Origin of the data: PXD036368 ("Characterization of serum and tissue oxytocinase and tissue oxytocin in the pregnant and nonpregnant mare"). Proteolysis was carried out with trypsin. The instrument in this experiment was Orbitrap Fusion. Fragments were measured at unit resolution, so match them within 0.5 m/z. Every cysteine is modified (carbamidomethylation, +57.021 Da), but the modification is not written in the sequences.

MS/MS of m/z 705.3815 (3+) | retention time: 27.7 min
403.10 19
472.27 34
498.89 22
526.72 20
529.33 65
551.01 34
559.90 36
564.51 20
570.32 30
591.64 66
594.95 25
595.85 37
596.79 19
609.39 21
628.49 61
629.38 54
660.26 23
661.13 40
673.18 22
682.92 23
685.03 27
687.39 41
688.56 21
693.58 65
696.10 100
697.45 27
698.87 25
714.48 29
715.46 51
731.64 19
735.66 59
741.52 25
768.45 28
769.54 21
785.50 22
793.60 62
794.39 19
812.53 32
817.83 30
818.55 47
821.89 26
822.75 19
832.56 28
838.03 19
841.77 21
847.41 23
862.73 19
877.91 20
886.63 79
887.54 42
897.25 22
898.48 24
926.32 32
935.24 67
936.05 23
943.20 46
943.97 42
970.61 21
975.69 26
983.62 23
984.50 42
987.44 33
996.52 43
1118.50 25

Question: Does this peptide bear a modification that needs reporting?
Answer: The answer is no.

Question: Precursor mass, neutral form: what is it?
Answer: 2113.123 Da, which is the difference m/z − 1.00728 multiplied by 3.

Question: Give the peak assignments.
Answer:
- 472.27: y4
- 529.33: y5 +G
- 628.49: y6 +V
- 715.46: y7 +S
- 987.44: y10 +GNT
- 1118.50: y11 +M
- 559.90: y11++
- 609.39: y12++ +V
- 714.48: y14++ +PI
- 862.73: y17++ +PQA
- 687.39: b6
- 996.52: b9 +PIV
- 498.89: b9++
- 564.51: b10++ +M
- 793.60: b15++
- 821.89: b16++ +G
- 935.24: b18++ +PE
- 984.50: b19++ +V
- 975.69: b19-H2O++
- 688.56: b6 iso1

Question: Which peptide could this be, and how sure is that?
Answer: VKYPQAPIVMGNTSVGPEVK
Match probability: 99%

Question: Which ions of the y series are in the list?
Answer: y4, y5, y6, y7, y10, y11, y12, y14 and y17.

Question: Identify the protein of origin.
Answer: Aldehyde oxidase 1 (F7DBR0), residues 270 to 289; number of other genes with the same peptide: 5.

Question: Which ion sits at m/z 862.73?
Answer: The peak at m/z 862.73 belongs to y17++, i.e. the last 17 residues (PQAPIVMGNTSVGPEVK), charge 2+.